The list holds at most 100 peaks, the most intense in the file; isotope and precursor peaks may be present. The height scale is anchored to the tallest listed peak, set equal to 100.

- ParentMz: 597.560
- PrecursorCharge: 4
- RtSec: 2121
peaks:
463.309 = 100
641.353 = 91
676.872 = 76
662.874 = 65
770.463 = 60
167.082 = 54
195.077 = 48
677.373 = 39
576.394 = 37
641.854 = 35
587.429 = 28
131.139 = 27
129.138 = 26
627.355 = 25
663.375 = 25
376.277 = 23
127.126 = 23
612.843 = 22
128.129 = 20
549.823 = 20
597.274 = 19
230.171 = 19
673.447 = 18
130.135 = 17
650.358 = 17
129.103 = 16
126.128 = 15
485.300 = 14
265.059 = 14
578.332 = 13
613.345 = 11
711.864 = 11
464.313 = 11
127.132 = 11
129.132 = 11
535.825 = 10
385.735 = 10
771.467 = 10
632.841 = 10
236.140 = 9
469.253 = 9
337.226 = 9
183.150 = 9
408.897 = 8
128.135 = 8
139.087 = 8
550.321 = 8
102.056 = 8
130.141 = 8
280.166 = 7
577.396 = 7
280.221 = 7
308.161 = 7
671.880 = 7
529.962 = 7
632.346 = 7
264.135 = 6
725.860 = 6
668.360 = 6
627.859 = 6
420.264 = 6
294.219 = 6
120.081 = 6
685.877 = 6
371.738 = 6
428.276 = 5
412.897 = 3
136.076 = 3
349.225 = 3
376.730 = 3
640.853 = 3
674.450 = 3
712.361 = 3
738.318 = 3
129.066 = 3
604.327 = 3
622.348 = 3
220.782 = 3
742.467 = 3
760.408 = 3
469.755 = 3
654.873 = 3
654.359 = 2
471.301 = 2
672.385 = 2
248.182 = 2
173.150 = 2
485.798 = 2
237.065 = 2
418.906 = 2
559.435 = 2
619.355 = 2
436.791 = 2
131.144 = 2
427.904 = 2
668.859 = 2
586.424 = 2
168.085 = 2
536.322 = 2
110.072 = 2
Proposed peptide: [TMT6plex]-K[TMT6plex]PGNNEGS[Phospho]GAPS[Phospho]PLSK[TMT6plex]
Est. probability: 99%
Modified residues: a TMT 6/10/11-plex tag on the N-terminus, a TMT 6/10/11-plex tag on K1, phosphorylation on S8, phosphorylation on S12 and a TMT 6/10/11-plex tag on K16 | Intensity explained: 60% | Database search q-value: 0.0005 | Protein: Clathrin coat assembly protein AP180 (Snap91, Q61548) | Taxon: Mus musculus | Precursor neutral mass: 2386.211 Da
Ion assignments: immonium E at 102.056, reporter at 126.128, reporter at 127.126, reporter at 127.132, reporter at 128.129, reporter at 128.135, int(GA) at 129.066, reporter at 129.132, reporter at 129.138, reporter at 130.135, reporter at 130.141, reporter at 131.139, reporter at 131.144, tag ion at 230.171, int(PS[Phospho]-CO) at 237.065, int(PS[Phospho]) at 265.059, b1^2 at 294.219, y4^2 at 337.226, y5-H3PO4^2 at 371.738, y1 at 376.277, y6-H3PO4^2 at 420.264, b4^2 at 428.276, y2 at 463.309, y2+i at 464.313, y6^2 at 469.253, y6^2+i at 469.755, b5^2 at 485.300, b5^2+i at 485.798, b6^2 at 549.823, b6^2+i at 550.321, a1 at 559.435, y3 at 576.394, y3+i at 577.396, b7^2 at 578.332, b1 at 587.429, b8-H3PO4^2 at 612.843, b8-H3PO4^2+i at 613.345, b9-H3PO4^2 at 641.353, b9-H3PO4^2+i at 641.854, y4 at 673.447, y4+i at 674.450, b10-H3PO4^2 at 676.872, b10-H3PO4^2+i at 677.373, b10^2 at 725.860, y5-H3PO4 at 742.467

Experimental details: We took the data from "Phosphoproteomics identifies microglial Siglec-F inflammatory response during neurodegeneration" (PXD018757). The sample is from Mus musculus. Cleavage enzyme: trypsin. Fragmentation type: HCD.